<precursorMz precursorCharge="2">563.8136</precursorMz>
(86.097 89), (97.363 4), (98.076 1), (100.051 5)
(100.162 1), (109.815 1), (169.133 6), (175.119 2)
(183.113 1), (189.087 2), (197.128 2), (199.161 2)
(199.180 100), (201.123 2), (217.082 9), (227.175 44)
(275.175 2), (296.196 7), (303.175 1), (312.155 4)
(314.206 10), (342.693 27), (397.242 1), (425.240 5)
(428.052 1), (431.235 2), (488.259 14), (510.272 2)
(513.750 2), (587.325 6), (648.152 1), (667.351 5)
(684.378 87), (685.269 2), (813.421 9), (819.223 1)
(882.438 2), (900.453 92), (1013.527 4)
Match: IISEPVGGAQR, probability 99%
Calculated mass: 1125.6142 Da
Precursor error: -1.4 ppm
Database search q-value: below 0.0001
From protein: Acetyl-coenzyme A carboxylase carboxyl transferase subunit alpha (accA, A1B4I6)
Observed mass: 1125.613 Da
Order not fixed by the main ion series: G8-A9
Fragment annotation:
(86.097 89) = imm. L/I, (97.363 4) = unknown, (98.076 1) = unknown, (100.051 5) = unknown
(100.162 1) = unknown, (109.815 1) = unknown, (169.133 6) = PV-CO internal, (175.119 2) = y(1)
(183.113 1) = IS-H2O internal, (189.087 2) = SE-CO internal, (197.128 2) = PV internal, (199.161 2) = unknown
(199.180 100) = a(2), (201.123 2) = IS internal, (217.082 9) = SE internal, (227.175 44) = b(2)
(275.175 2) = unknown, (296.196 7) = b(3)-H2O, (303.175 1) = y(2), (312.155 4) = unknown
(314.206 10) = b(3), (342.693 27) = y(7)++, (397.242 1) = unknown, (425.240 5) = b(4)-H2O
(428.052 1) = unknown, (431.235 2) = y(4), (488.259 14) = y(5), (510.272 2) = unknown
(513.750 2) = unknown, (587.325 6) = y(6), (648.152 1) = unknown, (667.351 5) = y(7)-NH3
(684.378 87) = y(7), (685.269 2) = unknown, (813.421 9) = y(8), (819.223 1) = unknown
(882.438 2) = y(9)-H2O, (900.453 92) = y(9), (1013.527 4) = y(10)

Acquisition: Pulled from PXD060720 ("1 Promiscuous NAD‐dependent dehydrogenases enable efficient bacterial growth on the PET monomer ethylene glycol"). Derived from Paracoccus denitrificans SD1. The sample: material: cells. Cleavage enzyme: trypsin. MS instrument: Orbitrap Exploris 480 | fragmentation: HCD.